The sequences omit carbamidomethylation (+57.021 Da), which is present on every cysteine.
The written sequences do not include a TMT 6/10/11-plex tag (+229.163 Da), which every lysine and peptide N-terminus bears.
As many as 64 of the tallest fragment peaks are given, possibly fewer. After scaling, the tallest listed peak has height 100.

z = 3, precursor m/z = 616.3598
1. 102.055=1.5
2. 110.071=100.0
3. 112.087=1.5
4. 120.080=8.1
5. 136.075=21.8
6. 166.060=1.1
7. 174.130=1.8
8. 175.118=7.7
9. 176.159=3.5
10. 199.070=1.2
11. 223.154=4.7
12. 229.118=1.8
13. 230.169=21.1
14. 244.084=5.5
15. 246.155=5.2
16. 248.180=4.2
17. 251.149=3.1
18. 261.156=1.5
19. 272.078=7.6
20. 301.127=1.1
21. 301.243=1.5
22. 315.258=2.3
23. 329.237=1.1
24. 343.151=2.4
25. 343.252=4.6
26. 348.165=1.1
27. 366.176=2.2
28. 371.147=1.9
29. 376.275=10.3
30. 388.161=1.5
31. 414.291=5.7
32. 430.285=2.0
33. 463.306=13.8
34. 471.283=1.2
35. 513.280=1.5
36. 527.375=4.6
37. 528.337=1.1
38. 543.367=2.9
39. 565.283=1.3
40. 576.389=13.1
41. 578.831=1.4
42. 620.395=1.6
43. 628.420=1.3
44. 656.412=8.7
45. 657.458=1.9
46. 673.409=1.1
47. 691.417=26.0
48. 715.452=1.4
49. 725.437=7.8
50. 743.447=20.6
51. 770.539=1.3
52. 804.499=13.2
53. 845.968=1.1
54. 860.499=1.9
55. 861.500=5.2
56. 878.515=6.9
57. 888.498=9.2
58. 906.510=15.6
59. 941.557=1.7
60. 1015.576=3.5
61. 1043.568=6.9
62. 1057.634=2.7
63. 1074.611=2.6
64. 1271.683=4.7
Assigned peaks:
y1: 376.28
y2: 463.31
y3: 576.39
y4: 691.42
y5: 804.50
y6: 941.56
y6++: 471.28
b1: 343.25
b2: 414.29
b3: 527.38
b4: 656.41
b5: 743.45
b6: 906.51
b7: 1043.57
b8++: 578.83
b9: 1271.68
y2-H2O++: 223.15
y4-H2O: 673.41
b5-H2O: 725.44
b6-H2O: 888.50
b7-H2O++: 513.28
a1: 315.26
a4: 628.42
a5: 715.45
a6: 878.52
a7: 1015.58
internal-ID: 229.12
internal-HI: 251.15
internal-YH: 301.13
internal-HID: 366.18
internal-SYH: 388.16
E immonium: 102.06
H immonium: 110.07
Y immonium: 136.08
cleaved tag: 230.17
Proposed sequence: LALESYHIDLSK - 0.99
Mods: only the fixed ones
Precursor mass error: -1.6 ppm
Backbone bonds with an ion: 11 of 11
Measured neutral mass: 1846.058 Da

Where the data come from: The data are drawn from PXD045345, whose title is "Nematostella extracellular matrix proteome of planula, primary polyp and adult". Source organism: Nematostella vectensis. Sample conditions: material: decellularized mesoglea (extracellular matrix). The protease used was trypsin. Source instrument: Q Exactive.